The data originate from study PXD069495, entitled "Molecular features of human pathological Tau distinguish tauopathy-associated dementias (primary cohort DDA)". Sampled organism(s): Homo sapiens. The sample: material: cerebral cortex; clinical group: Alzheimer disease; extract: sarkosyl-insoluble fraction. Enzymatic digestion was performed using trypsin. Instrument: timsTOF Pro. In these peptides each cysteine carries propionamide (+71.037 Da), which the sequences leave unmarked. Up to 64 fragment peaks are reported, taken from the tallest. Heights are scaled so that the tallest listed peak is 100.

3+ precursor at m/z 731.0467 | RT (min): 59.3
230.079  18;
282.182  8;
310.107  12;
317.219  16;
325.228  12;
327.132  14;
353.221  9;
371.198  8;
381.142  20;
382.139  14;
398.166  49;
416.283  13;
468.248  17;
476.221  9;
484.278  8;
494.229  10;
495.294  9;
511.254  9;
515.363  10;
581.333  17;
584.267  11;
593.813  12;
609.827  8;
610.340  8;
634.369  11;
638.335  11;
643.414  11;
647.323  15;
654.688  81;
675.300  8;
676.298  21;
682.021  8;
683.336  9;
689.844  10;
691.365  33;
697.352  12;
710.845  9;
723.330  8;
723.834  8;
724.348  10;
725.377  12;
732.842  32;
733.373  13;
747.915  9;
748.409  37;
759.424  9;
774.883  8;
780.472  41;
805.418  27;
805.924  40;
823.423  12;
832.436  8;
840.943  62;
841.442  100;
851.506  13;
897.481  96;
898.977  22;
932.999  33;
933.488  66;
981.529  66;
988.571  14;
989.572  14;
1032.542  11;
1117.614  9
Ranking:
1. DNPALADIYTEHAHQVVVAK: 0.99
Modifications: none | Calculated monoisotopic mass: 2190.1069 Da | Precursor mass error: +5.2 ppm | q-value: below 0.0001 | From protein: WD repeat-containing protein 1 (WDR1, O75083) | Residues: 46-65 | Termini: one end was not made by the enzyme | Order taken from the database: D1-N2, V18-K20
Ion assignments: {"230.079": "b2", "282.182": "int. PAL", "310.107": "b3-NH3", "317.219": "y3", "327.132": "b3", "353.221": "int. PALA", "381.142": "b4-NH3", "398.166": "b4", "416.283": "y4", "468.248": "int. PALAD", "494.229": "b5-NH3", "511.254": "b5", "515.363": "y5", "581.333": "int. PALADI", "609.827": "y11^2", "643.414": "y6", "654.688": "y18^3", "691.365": "y12^2", "725.377": "precursor-NH3^3", "747.915": "y13^2", "780.472": "y7", "805.418": "y14^2", "805.924": "y14^2 13C", "832.436": "y15-NH3^2", "840.943": "y15^2", "841.442": "y15^2 13C", "851.506": "y8", "897.481": "y16^2", "932.999": "y17^2", "981.529": "y18^2", "988.571": "y9", "989.572": "y9 13C", "1117.614": "y10"}